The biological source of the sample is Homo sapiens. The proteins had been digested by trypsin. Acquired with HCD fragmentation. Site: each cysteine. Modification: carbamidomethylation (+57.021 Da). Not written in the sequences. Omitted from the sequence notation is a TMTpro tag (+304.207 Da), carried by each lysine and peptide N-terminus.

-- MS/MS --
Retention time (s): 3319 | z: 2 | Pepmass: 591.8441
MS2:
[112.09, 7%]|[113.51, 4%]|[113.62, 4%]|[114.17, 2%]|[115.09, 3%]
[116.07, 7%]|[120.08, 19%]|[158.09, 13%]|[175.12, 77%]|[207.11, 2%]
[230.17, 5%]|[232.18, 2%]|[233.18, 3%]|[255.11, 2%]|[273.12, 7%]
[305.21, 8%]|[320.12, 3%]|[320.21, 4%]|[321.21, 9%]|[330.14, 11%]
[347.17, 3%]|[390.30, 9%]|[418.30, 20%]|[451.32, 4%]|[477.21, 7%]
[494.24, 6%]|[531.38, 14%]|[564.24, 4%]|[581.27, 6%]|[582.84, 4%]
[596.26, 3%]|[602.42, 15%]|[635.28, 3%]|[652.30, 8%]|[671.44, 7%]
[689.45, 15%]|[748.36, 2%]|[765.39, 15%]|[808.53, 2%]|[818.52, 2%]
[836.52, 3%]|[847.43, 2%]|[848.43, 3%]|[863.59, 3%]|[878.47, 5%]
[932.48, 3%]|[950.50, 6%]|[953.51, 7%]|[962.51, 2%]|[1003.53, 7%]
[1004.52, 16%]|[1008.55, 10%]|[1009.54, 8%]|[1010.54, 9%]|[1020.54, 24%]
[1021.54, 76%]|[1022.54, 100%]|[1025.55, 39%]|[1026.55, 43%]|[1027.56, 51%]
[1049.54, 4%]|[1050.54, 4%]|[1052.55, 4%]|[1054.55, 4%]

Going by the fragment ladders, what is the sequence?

For the precursor at m/z 591.8441 in charge state 2+, the neutral mass is 1181.674 Da.

y series, C-terminal residue first, counted from water plus a proton (19.018):
y1 175.12: +156.10 = R
y3 347.17: +172.05 = maybe D + G; order not shown
y4 494.24: +147.07 = F
y5 581.27: +87.03 = S
y6 652.30: +71.03 = A
y7 765.39: +113.09 = L/I
From the final y ion to the whole peptide (MH+): 417.29 = L/I with the terminal +304.21

b series | from N-terminus | start H+ (1.007):
b1 418.30: +417.29 = L/I with the terminal +304.21
b2 531.38: +113.08 = L/I
b3 602.42: +71.04 = A
b4 689.45: +87.03 = S
b5 836.52: +147.07 = F
Spacing between the final b ion and MH+ minus water: 328.15 = an unresolved gap

These singly charged ions give only part of the sequence: LLASF[gap 172.05]R. I and L are not distinguished.

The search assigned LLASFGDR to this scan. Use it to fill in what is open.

- GD: calculated 172.048, observed 172.05
Whole peptide: calculated 1181.673 Da, measured 1181.674.

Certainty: near certain, 99%
Interpreted peaks:
Imm-R-NH3: 112.09
Imm-F: 120.08
y1-NH3: 158.09
y1: 175.12
y2-NH3: 273.12
intact tag: 305.21
int FGD: 320.12
y3-NH3: 330.14
y3: 347.17
a1: 390.30
b1: 418.30
y4-NH3: 477.21
y4: 494.24
b2: 531.38
y5-NH3: 564.24
y5: 581.27
p-H2O++: 582.84
b3: 602.42
y6-NH3: 635.28
y6: 652.30
b4-H2O: 671.44
b4: 689.45
y7-NH3: 748.36
y7: 765.39
a5: 808.53
b5-H2O: 818.52
b5: 836.52